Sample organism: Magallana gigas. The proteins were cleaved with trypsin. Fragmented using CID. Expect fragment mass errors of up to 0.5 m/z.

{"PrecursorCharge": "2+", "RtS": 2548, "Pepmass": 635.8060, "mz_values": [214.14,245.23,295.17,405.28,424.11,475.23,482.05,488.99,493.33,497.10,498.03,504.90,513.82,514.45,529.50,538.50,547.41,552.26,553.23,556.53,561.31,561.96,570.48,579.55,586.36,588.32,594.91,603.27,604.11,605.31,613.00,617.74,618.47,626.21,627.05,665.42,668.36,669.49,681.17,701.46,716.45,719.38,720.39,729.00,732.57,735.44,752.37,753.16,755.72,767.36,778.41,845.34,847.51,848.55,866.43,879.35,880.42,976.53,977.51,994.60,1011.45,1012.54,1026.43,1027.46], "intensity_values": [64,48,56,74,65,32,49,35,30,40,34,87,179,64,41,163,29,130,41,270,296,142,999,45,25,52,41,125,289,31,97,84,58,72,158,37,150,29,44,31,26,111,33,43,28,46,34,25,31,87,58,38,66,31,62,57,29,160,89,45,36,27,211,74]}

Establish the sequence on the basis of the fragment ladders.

The precursor is at m/z 635.8060, its charge is 2+, and its neutral mass is 1269.597 Da.

y series from the C-terminal end, starting value H2O + H+ (19.018):
y2 245.23: +226.21 = perhaps E + P, or L/I + L/I (order unknown)
y4 493.33: +248.10 = perhaps F + T, or M(+15.99) + T (order unknown)
y6 719.38: +226.05 = perhaps E + P, or L/I + L/I (order unknown)
y7 847.51: +128.13 = K/Q
y8 976.53: +129.02 = E
Spacing between the final y ion and MH+: 294.07 = perhaps F + F, or F + M(+15.99), or M + Y, or M(+15.99) + M(+15.99) (order unknown)

b fragments, read from the N-terminus, starting with one proton (1.007):
b2 295.17: +294.16 = perhaps F + F, or F + M(+15.99), or M + Y, or M(+15.99) + M(+15.99) (order unknown)
b3 424.11: +128.94 = E
b4 552.26: +128.15 = K/Q
b6 778.41: +226.15 = perhaps E + P, or L/I + L/I (order unknown)
b7 879.35: +100.94 = T
b8 1026.43: +147.08 = perhaps F, or M(+15.99)
Mass difference, last b ion to MH+ minus H2O: 226.16 = perhaps E + P, or L/I + L/I (order unknown)

These singly charged ions give only part of the sequence: <294.16>E(K/Q)<226.15>T<147.08><226.21>.

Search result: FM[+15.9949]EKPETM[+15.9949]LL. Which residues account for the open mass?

The gap of 294.16 is FM[+15.9949], calculated 294.104.
The gap of 226.15 is PE, calculated 226.095.
The gap of 147.08 is M[+15.9949], calculated 147.035.
The gap of 226.21 is LL, calculated 226.168.
Calculated mass 1269.598 Da; observed 1269.597 Da.

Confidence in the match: 99%
Interpreted peaks:
245.23,y2
295.17,b2
424.11,b3
475.23,y4-H2O
493.33,y4
513.82,b8²⁺
552.26,b4
553.23,b4 isotope
570.48,b9²⁺
627.05,prec-H2O²⁺
701.46,y6-H2O
719.38,y6
720.39,y6 isotope
778.41,b6
847.51,y7
848.55,y7 isotope
879.35,b7
880.42,b7 isotope
976.53,y8
977.51,y8 isotope
1026.43,b8
1027.46,b8 isotope